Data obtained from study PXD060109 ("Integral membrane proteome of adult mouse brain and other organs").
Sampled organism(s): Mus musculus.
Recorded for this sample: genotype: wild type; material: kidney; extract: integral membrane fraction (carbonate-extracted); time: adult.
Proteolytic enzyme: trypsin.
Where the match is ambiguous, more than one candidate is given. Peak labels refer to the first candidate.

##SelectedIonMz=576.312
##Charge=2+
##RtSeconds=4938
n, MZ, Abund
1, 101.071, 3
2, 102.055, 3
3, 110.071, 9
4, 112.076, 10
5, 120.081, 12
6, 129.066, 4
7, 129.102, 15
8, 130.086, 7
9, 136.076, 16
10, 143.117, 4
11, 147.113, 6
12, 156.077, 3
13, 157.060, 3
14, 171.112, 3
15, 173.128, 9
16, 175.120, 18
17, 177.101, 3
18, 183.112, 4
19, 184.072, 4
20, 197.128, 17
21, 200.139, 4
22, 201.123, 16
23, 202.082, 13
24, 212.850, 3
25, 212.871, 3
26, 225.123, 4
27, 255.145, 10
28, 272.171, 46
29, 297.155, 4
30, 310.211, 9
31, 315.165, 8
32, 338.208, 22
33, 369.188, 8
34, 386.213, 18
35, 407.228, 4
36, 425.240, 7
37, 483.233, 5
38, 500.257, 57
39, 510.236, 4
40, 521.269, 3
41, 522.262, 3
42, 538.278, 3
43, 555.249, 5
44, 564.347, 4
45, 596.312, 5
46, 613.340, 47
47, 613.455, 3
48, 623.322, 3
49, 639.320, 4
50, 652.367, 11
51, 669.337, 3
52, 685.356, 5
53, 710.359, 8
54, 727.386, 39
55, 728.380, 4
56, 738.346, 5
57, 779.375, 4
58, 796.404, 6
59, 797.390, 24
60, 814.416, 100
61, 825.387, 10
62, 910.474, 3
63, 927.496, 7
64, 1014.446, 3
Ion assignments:
- 175.120: y_1
- 272.171: y_2
- 386.213: y_3
- 500.257: y_4
- 613.340: y_5
- 727.386: y_6
- 814.416: y_7
- 927.496: y_8
- 225.123: b_2
- 338.208: b_3
- 425.240: b_4
- 652.367: b_6
- 255.145: y_2-17
- 369.188: y_3-17
- 483.233: y_4-17
- 596.312: y_5-17
- 710.359: y_6-17
- 796.404: y_7-18
- 797.390: y_7-17
- 910.474: y_8-17
- 407.228: b_4-18
- 521.269: b_5-18
- 197.128: a_2
- 310.211: a_3
- 173.128: int(IS-28)
- 183.112: int(IS-18)
- 184.072: int(SN-18)
- 201.123: int(IS)
- 202.082: int(SN)
- 297.155: int(ISN-18)
- 315.165: int(ISN)
- 101.071: Q immonium
Match: (-17.03)-QIISNLNNPR
Estimated probability: 99%
Could also be: none found
PTMs: cyclisation to pyroglutamate on the N-terminus; Protein match: Low-density lipoprotein receptor-related protein 2 (Lrp2, A2ARV4); Protein positions: 819-828; Precursor neutral mass: 1150.609 Da